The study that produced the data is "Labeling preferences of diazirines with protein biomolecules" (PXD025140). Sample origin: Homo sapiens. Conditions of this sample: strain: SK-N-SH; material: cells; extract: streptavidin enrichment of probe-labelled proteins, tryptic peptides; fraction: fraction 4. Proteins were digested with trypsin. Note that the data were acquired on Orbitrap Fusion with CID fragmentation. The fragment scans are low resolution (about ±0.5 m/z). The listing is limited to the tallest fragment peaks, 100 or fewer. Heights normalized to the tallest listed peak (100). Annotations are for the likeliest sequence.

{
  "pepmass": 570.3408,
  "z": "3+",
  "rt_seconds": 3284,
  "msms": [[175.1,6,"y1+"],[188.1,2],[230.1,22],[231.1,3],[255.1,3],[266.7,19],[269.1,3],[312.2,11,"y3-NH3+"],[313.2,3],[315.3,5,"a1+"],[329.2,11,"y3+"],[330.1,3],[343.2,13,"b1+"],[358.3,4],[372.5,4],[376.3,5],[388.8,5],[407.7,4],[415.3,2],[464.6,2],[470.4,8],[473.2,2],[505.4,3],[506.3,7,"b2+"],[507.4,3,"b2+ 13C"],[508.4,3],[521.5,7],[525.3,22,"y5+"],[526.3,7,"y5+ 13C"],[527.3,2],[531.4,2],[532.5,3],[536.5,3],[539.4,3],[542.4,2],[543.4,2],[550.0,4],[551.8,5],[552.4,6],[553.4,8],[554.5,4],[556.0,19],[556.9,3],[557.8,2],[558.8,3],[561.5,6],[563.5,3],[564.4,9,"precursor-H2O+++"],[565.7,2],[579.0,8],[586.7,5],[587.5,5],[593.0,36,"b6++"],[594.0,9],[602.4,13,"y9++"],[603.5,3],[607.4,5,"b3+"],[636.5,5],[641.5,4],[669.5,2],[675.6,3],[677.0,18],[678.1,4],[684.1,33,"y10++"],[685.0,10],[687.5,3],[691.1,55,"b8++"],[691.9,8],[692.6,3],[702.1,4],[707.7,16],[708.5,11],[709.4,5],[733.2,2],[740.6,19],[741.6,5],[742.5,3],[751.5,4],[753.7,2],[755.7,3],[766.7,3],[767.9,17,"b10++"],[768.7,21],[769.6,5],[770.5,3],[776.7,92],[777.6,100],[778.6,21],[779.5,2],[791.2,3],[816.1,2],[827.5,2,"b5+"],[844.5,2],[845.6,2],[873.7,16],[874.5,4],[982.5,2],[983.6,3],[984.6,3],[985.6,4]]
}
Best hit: (tmt)-LYTYGK(tmt)PVPGR 0.99
Modified residues: a TMT 6/10/11-plex tag on the N-terminus and a TMT 6/10/11-plex tag on K6
Elemental formula: C75[13C]8H131N17[15N]2O19
Monoisotopic mass: 1708.0078 Da
Mass error: -4.2 ppm
Matched intensity: 29%
Backbone bonds with an ion: 7 of 10
Protein's organism: Bos taurus
Cleavage: one end was not made by the enzyme